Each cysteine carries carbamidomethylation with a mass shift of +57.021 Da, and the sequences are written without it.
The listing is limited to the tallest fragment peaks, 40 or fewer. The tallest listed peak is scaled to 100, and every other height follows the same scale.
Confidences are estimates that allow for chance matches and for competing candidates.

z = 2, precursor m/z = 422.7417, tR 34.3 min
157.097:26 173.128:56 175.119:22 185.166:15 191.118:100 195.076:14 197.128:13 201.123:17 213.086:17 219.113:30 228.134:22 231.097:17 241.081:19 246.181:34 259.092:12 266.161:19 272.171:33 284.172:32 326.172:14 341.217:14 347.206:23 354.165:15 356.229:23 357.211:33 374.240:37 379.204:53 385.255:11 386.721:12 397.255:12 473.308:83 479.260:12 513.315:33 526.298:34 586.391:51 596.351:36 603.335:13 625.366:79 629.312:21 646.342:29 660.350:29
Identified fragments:
| m/z | ion |
|---|---|
| 473.308 | y4 |
| 586.391 | y5 |
| 374.240 | y3 |
| 246.181 | y2 |
| 357.211 | y3-NH3 |
| 356.229 | y3-H2O |
| 241.081 | b2-H2O |
| 231.097 | a2 |
| 354.165 | b3-H2O |
| 341.217 | int IVQ |
| 259.092 | b2 |
First choice: EEIVQVK
Assignment confidence: confident
Elemental formula: C37H65N9O13; Calculated monoisotopic mass: 843.4702 Da; Matched intensity: 29%; Cleavages seen: 4 of 6; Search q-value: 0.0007; Species: Aquifex aeolicus; Precursor neutral mass: 843.469 Da; Order taken from the database: V6-K7

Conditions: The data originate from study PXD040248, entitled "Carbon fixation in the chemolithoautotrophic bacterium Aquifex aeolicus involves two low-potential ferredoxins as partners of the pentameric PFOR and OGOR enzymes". The sample under study is from Aquifex aeolicus. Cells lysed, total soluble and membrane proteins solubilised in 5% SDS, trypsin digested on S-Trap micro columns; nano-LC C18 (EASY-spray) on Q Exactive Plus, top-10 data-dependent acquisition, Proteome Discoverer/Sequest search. The proteins were cleaved with trypsin. Fragmented using HCD.